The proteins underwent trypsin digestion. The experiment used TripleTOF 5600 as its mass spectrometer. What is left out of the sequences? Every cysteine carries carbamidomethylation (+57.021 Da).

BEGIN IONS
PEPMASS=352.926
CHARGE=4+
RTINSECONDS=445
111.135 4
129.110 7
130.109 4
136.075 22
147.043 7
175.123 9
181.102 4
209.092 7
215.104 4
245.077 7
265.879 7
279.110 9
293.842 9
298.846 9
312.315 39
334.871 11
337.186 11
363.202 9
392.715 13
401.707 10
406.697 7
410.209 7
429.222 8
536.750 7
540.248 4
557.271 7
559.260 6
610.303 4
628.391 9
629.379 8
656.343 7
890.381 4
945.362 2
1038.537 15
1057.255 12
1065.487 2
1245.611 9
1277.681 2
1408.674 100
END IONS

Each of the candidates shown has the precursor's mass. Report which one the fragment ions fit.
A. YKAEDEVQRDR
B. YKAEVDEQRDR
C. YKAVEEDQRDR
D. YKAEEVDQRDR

A
b and y ion matches: 5 for A, 3 for B, 3 for C and 3 for D.

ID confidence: very high, 99%
Peak assignments: 136.075 = Imm-Y | 337.186 = y(5)(2+) | 363.202 = b(3) | 401.707 = y(6)(2+) | 429.222 = y(3)-NH3 | 557.271 = y(4)-NH3 | 559.260 = y(9)(2+) | 656.343 = y(5)-NH3 | 1245.611 = y(10) | 1408.674 = parent